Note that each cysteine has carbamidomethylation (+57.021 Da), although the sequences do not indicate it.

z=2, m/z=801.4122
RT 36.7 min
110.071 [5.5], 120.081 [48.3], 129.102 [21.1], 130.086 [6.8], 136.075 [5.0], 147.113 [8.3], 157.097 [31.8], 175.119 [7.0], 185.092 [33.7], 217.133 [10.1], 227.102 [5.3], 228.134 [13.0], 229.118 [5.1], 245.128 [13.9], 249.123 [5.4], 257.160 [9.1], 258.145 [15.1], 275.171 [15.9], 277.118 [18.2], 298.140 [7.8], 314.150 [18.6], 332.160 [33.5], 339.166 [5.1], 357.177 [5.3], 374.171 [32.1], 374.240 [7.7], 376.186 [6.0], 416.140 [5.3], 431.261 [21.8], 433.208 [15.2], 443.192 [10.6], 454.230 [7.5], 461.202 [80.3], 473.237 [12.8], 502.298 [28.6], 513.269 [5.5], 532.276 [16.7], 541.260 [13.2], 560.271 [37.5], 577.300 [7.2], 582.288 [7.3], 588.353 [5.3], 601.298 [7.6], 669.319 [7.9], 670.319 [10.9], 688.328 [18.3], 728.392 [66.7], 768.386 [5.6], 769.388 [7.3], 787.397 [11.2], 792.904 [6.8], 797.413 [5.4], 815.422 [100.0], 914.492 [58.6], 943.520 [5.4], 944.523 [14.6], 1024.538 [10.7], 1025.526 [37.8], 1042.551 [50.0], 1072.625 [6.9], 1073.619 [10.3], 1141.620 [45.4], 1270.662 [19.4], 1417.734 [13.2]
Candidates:
1. SPFEVQVSPEAGVQK (prob. 99%)
PTMs: none
Elemental formula: C71H112N18O24
Bonds covered: 12 of 14
Organism: Homo sapiens
Residues the ladder does not order: S1-P2, P9-E10
Interpreted peaks: 120.081 = immonium F; 129.102 = y1-H2O; 130.086 = y1-NH3; 147.113 = y1; 157.097 = a2; 185.092 = b2; 217.133 = internal-PF-CO; 227.102 = internal-PE; 228.134 = internal-VQ; 229.118 = internal-EV; 245.128 = internal-PF; 249.123 = internal-FE-CO; 257.160 = y2-H2O; 258.145 = y2-NH3; 275.171 = y2; 277.118 = internal-FE; 298.140 = internal-PEA; 314.150 = b3-H2O; 332.160 = b3; 339.166 = internal-EVQ-H2O; 357.177 = internal-EVQ; 374.171 = internal-PFE; 374.240 = y3; 376.186 = internal-FEV; 431.261 = y4; 433.208 = a4; 443.192 = b4-H2O; 454.230 = internal-PEAGV; 461.202 = b4; 473.237 = internal-PFEV; 502.298 = y5; 513.269 = y10-NH3^2; 532.276 = a5; 560.271 = b5; 582.288 = internal-PEAGVQ; 601.298 = internal-PFEVQ; 670.319 = b6-H2O; 688.328 = b6; 728.392 = y7; 769.388 = b7-H2O; 787.397 = b7; 792.904 = p-NH3^2; 797.413 = y8-H2O; 815.422 = y8; 914.492 = y9; 1024.538 = y10-H2O; 1025.526 = y10-NH3; 1042.551 = y10; 1141.620 = y11; 1270.662 = y12; 1417.734 = y13

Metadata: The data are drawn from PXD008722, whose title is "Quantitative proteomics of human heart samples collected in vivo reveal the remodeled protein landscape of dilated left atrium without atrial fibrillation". The sample was sourced from Homo sapiens. Experimental condition: material: right atrium biopsy; clinical group: mitral valve regurgitation; fraction: 6. Enzyme: trypsin. Spectra from Q Exactive, fragmentation method HCD.